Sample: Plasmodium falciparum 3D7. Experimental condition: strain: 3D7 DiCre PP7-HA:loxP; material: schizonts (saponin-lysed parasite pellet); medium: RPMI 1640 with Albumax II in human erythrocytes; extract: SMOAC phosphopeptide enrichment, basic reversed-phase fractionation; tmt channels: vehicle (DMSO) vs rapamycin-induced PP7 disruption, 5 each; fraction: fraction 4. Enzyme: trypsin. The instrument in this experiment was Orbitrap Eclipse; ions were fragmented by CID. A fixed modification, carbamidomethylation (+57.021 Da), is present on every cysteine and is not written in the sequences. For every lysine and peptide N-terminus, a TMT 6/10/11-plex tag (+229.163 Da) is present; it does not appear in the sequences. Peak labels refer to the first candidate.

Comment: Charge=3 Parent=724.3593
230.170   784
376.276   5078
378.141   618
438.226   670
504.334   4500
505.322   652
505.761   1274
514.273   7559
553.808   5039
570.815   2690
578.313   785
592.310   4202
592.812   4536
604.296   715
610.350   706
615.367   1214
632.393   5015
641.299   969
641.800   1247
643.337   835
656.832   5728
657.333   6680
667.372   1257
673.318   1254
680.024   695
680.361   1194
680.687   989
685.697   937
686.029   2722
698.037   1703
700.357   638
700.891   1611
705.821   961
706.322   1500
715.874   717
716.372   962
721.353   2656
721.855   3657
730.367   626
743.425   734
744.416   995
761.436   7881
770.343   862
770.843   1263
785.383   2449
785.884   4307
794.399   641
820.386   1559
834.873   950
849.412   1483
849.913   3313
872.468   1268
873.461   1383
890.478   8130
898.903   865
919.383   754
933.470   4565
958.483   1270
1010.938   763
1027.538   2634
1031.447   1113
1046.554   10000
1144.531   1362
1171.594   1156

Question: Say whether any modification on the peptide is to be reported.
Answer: Yes - phosphorylation on S4.

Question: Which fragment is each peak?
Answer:
  230.170 cleaved tag
  376.276 y1
  504.334 y2
  505.761 y6-NH3++
  514.273 y6++
  570.815 y7++
  592.310 b8-H3PO4++
  592.812 b8-H3PO4++ M+1
  604.296 b3
  615.367 y3-NH3
  632.393 y3
  641.299 b8++
  641.800 b8++ M+1
  656.832 b9-H3PO4++
  657.333 b9-H3PO4++ M+1
  673.318 b4-H3PO4
  700.891 y9++
  705.821 b9++
  706.322 b9++ M+1
  721.353 b10-H3PO4++
  721.855 b10-H3PO4++ M+1
  743.425 y4-H2O
  744.416 y4-NH3
  761.436 y4
  770.343 b10++
  770.843 b10++ M+1
  785.383 b11-H3PO4++
  785.884 b11-H3PO4++ M+1
  820.386 b5-H3PO4
  849.412 b12-H3PO4++
  872.468 y5-H2O
  890.478 y5
  933.470 b6-H3PO4
  1027.538 y6
  1031.447 b6
  1046.554 b7-H3PO4
  1144.531 b7

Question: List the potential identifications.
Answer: NMES[+79.9663]FIIHEEQQK (confidence 0.99)

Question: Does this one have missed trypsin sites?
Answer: No missed cleavages.

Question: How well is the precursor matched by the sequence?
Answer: Compared with the calculated m/z (724.3585), the error amounts to +1.2 ppm.

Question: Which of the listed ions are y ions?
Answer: y1, y2, y3, y4, y5, y6, y7 and y9.

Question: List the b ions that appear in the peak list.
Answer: b3, b6, b7, b8, b9 and b10.